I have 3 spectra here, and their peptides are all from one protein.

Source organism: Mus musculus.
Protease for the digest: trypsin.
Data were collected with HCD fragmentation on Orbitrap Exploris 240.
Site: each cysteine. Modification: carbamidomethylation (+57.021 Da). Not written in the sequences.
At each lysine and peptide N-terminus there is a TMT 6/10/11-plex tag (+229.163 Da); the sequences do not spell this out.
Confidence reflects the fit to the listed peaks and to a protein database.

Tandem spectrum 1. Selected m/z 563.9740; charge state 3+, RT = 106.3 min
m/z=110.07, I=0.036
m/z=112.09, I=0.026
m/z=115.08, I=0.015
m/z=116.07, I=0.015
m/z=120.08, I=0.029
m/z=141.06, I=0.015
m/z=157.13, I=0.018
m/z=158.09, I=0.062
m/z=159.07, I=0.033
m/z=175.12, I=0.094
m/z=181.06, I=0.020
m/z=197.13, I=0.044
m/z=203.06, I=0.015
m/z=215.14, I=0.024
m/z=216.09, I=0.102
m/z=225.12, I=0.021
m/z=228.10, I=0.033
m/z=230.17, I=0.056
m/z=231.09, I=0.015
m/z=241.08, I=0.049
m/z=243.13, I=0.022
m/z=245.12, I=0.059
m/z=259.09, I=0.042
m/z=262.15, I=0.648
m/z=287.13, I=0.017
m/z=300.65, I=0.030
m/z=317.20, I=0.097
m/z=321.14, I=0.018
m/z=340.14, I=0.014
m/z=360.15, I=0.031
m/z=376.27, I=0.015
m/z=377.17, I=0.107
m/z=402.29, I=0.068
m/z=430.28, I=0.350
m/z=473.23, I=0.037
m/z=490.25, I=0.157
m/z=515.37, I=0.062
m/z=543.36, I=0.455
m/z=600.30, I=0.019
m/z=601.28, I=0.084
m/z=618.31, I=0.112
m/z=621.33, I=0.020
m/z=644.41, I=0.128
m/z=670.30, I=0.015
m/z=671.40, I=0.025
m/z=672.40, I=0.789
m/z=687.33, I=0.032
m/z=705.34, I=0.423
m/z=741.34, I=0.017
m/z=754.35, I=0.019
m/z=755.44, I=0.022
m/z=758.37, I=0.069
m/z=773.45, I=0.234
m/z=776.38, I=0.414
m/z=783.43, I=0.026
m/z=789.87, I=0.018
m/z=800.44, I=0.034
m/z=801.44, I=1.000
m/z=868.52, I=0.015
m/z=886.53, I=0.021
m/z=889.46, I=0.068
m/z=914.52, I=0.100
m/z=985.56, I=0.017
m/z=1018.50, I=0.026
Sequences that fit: {"SLLEELASQLDSR": "firm, 99%"}
Labelled peaks: 801.44 (b5); 672.40 (b4); 262.15 (y2); 543.36 (b3); 705.34 (y6); 776.38 (y7); 430.28 (b2); 773.45 (a5); 490.25 (y4); 644.41 (a4); 618.31 (y5); 377.17 (y3); 216.09 (int. SQ); 914.52 (b6); 317.20 (b1); 175.12 (y1); 601.28 (y5-NH3); 758.37 (y7-H2O); 402.29 (a2); 889.46 (y8); 158.09 (y1-NH3); 515.37 (a3); 245.12 (y2-NH3); 230.17 (cleaved tag); 241.08 (int. EE-H2O); 259.09 (int. EE); 473.23 (y4-NH3); 159.07 (int. AS); 687.33 (y6-H2O); 360.15 (y3-NH3); 300.65 (y5-H2O^2); 783.43 (b5-H2O); 1018.50 (y9); 112.09 (imm R-NH3); 215.14 (int. LE-CO); 243.13 (int. LE); 886.53 (a6); 225.12 (int. LE-H2O); 600.30 (y5-H2O); 287.13 (int. ASQ); 985.56 (b7); 203.06 (int. DS); 141.06 (int. AS-H2O); 231.09 (int. EE-CO)

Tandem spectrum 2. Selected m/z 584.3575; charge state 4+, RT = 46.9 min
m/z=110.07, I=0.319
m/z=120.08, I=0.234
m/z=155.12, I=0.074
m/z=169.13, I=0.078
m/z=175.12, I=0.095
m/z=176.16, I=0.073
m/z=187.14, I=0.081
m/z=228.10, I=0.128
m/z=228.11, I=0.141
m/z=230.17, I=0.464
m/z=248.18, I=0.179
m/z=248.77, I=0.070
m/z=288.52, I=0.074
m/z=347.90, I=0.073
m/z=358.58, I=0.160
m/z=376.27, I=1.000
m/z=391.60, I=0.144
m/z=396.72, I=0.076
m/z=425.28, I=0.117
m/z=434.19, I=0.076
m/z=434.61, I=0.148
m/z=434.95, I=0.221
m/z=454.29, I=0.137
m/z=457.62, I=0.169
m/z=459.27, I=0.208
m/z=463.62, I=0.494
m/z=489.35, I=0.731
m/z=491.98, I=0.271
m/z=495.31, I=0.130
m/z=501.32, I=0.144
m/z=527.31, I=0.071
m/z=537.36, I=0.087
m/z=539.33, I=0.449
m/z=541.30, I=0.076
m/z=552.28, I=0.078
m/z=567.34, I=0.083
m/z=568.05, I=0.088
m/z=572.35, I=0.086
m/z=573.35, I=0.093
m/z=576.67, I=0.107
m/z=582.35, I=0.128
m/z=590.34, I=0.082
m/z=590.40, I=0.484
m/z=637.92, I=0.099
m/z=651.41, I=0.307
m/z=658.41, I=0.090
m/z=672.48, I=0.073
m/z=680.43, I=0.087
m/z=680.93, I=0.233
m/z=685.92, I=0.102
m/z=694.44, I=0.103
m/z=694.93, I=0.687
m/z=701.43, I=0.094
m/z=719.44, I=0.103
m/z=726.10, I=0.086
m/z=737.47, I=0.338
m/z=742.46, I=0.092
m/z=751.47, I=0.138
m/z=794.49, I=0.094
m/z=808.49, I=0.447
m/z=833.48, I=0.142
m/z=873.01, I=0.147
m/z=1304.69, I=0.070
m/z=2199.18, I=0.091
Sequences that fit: {"KKEVESLNETLK": "firm, 99%"}
Labelled peaks: 376.27 (y1); 489.35 (y2); 694.93 (b6^2); 463.62 (b6^3); 590.40 (y3); 230.17 (cleaved tag); 539.33 (b8^3); 808.49 (b8^2); 651.41 (b5^2); 434.95 (b5^3+i); 358.58 (b3^3); 434.61 (b5^3); 873.01 (b9^2); 501.32 (b7^3); 391.60 (b4^3); 833.48 (y5); 751.47 (b7^2); 582.35 (b9^3); 719.44 (y4); 685.92 (b6-H2O^2); 701.43 (y4-H2O); 742.46 (b7-H2O^2); 537.36 (b3^2)

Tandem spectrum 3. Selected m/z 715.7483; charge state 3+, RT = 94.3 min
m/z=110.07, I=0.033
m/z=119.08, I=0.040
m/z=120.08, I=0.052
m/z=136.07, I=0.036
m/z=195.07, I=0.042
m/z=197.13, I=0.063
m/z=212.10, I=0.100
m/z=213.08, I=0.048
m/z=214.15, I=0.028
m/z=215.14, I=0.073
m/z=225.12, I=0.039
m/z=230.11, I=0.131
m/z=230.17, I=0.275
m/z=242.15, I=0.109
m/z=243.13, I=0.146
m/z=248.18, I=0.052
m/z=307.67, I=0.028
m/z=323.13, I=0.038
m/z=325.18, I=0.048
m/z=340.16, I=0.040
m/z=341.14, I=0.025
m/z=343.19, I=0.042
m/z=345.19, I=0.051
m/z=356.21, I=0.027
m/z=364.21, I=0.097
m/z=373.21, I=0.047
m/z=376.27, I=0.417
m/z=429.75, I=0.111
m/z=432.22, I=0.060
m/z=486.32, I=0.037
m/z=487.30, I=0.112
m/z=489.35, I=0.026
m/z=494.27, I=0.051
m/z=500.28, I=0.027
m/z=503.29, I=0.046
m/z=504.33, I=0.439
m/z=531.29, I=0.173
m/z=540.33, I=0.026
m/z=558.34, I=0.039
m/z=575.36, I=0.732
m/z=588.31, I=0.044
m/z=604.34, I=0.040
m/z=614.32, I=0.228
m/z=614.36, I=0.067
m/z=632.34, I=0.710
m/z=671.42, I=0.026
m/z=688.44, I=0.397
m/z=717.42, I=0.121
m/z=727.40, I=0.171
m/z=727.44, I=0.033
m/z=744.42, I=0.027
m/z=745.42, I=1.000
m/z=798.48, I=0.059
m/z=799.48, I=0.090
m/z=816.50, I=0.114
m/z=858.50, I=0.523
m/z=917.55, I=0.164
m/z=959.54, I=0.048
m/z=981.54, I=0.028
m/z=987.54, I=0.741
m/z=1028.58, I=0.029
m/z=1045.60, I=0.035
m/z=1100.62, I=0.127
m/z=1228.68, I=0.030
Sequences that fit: {"DSVTILELQTQLAQK": "firm, 99%"}
Labelled peaks: 745.42 (b5); 987.54 (b7); 575.36 (y3); 632.34 (b4); 858.50 (b6); 504.33 (y2); 376.27 (y1); 688.44 (y4); 230.17 (cleaved tag); 614.32 (b4-H2O); 531.29 (b3); 727.40 (b5-H2O); 917.55 (y6); 243.13 (int. LE); 230.11 (int. QT); 1100.62 (b8); 717.42 (a5); 816.50 (y5); 487.30 (y2-NH3); 242.15 (int. LQ); 212.10 (int. QT-H2O); 799.48 (y5-NH3); 215.14 (int. TI); 197.13 (int. TI-H2O); 432.22 (b2); 345.19 (b1); 959.54 (a7); 325.18 (int. LQT-H2O); 503.29 (a3); 343.19 (int. LQT); 604.34 (a4); 225.12 (int. LE-H2O); 558.34 (y3-NH3); 486.32 (y2-H2O); 1045.60 (y7); 1228.68 (b9); 1028.58 (y7-NH3); 214.15 (int. LQ-CO); 356.21 (int. ILE); 671.42 (y4-NH3)

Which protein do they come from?
Golgin subfamily A member 4 (Golga4, Q91VW5).